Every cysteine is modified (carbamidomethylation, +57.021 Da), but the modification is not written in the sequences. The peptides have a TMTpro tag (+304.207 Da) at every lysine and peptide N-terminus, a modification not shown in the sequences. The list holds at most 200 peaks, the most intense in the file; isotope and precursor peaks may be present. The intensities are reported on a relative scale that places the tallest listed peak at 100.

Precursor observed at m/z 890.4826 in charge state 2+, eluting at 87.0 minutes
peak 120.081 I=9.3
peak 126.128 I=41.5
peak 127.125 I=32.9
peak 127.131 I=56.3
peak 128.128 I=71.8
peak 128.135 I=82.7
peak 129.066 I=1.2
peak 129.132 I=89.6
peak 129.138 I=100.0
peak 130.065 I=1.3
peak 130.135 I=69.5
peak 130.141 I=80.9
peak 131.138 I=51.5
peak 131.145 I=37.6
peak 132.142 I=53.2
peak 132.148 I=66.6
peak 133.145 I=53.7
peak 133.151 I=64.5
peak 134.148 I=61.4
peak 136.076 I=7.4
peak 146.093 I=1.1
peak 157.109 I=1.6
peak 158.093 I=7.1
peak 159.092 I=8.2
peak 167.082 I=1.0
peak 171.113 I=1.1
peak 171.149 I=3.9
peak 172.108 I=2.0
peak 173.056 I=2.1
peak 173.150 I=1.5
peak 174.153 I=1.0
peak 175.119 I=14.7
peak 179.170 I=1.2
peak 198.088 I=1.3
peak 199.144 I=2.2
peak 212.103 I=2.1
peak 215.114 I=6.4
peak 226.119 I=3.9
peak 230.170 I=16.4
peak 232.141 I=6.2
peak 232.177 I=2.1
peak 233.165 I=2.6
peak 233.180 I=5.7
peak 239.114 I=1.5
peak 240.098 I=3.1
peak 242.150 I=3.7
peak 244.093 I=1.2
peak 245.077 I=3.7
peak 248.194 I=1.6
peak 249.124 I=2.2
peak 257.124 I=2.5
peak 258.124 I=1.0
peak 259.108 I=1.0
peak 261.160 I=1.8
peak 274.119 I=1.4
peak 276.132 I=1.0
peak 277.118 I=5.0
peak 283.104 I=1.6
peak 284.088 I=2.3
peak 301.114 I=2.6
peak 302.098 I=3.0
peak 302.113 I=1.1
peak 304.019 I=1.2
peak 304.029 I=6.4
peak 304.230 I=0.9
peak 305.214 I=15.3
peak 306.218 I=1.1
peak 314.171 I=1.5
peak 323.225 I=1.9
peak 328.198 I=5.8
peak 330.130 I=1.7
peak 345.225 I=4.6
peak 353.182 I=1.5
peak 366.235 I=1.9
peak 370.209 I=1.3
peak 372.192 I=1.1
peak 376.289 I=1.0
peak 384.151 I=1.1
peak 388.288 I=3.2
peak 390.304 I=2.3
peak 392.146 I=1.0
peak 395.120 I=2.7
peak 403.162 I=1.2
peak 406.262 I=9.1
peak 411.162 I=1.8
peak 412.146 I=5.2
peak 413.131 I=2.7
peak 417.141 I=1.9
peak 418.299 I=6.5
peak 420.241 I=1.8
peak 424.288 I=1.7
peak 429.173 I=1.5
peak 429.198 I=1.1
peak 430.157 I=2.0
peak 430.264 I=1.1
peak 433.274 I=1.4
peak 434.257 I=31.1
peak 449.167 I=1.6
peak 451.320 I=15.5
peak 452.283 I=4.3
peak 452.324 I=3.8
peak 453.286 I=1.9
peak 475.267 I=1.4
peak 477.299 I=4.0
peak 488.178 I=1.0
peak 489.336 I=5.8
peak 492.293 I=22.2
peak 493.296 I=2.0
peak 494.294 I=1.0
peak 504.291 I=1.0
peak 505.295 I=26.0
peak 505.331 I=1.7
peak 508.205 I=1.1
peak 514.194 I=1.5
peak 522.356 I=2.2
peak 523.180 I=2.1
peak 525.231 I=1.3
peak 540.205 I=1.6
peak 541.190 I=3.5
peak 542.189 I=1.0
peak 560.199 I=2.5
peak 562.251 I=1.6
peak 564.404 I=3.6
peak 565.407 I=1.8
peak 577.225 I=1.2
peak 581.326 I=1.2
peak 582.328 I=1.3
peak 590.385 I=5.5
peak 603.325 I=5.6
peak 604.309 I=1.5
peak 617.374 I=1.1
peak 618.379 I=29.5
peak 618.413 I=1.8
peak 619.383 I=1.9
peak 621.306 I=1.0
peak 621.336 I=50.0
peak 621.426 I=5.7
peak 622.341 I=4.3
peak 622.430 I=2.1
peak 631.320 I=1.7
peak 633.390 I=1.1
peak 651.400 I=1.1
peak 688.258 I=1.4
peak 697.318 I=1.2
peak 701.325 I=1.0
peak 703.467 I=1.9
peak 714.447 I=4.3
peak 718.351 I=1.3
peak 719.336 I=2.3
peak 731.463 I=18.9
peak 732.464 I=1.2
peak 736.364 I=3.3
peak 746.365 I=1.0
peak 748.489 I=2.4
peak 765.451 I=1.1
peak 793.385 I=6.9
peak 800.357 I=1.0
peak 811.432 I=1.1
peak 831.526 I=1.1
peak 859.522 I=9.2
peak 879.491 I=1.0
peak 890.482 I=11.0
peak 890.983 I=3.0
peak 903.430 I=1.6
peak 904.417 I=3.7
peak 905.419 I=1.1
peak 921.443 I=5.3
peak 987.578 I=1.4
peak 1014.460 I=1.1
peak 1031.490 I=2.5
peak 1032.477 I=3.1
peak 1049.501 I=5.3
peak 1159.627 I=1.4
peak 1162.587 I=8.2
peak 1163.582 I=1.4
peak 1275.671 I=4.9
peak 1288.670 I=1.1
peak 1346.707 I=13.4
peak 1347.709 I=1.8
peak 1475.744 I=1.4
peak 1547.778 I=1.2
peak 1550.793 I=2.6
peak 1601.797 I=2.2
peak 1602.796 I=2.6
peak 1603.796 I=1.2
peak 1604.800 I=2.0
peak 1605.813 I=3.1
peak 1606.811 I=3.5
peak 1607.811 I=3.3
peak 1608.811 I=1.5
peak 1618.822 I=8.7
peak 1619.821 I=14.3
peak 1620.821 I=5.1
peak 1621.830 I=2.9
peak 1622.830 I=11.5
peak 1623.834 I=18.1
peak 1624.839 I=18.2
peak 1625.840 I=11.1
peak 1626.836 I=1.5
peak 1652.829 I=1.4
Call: EALLQQGDEFLGR [secure]
Modified residues: only the fixed ones; Molecular formula: C72[13C]7H127N19[15N]2O25; Calculated mass: 1778.9488 Da; Precursor mass error: +1.1 ppm; Bond coverage: 12 of 12; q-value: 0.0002
Explained peaks: y1 175.119 | y2 232.141 | y3 345.225 | y4 492.293 | y5 621.336 | y6 736.364 | y7 793.385 | y8 921.443 | y9 1049.501 | y10 1162.587 | y11 1275.671 | y12 1346.707 | b1 434.257 | b2 505.295 | b3 618.379 | b4 731.463 | b5 859.522 | b6 987.578 | b8 1159.627 | b9 1288.670 | y1-H2O 157.109 | y1-NH3 158.093 | y2-NH3 215.114 | y3-NH3 328.198 | y4-NH3 475.267 | y5-H2O 603.325 | y5-NH3 604.309 | y6-H2O 718.351 | y6-NH3 719.336 | y8-H2O 903.430 | y8-NH3 904.417 | y9-H2O 1031.490 | y9-NH3 1032.477 | a1 406.262 | a2 477.299 | a3 590.385 | a4 703.467 | a5 831.526 | p²⁺ 890.482 | internal LG 171.113 | internal GD 173.056 | internal FL-CO 233.165 | internal LQ 242.150 | internal DE 245.077 | internal EF-CO 249.124 | internal QQ 257.124 | internal EF-H2O 259.108 | internal FL 261.160 | internal EF 277.118 | internal GDE-H2O 284.088 | internal QGD 301.114 | internal GDE 302.098 | internal LQQ 370.209 | internal DEF 392.146 | internal QQGD 429.173 | internal QGDE 430.157 | internal GDEF 449.167 | immonium F 120.081 | intact tag 305.214 | reporter ion 126.128 | reporter ion 127.125 | reporter ion 127.131 | reporter ion 128.128 | reporter ion 128.135 | reporter ion 129.132 | reporter ion 129.138 | reporter ion 130.135 | reporter ion 130.141 | reporter ion 131.138 | reporter ion 131.145 | reporter ion 132.142 | reporter ion 132.148 | reporter ion 133.145 | reporter ion 133.151 | reporter ion 134.148 | intact tag 13C 306.218 | y4 13C 493.296 | b3 13C 619.383 | y5 13C 622.341 | b4 13C 732.464 | p²⁺ 13C 890.983 | y8-NH3 13C 905.419 | y10 13C 1163.582 | y12 13C 1347.709

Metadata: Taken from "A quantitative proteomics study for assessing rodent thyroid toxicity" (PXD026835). The sample under study is from Rattus norvegicus. Sample conditions: strain: Wistar (RjHan:WI), male; material: liver; fraction: 1. Digest: trypsin. Tandem mass spectra were obtained on Q Exactive HF by means of HCD fragmentation.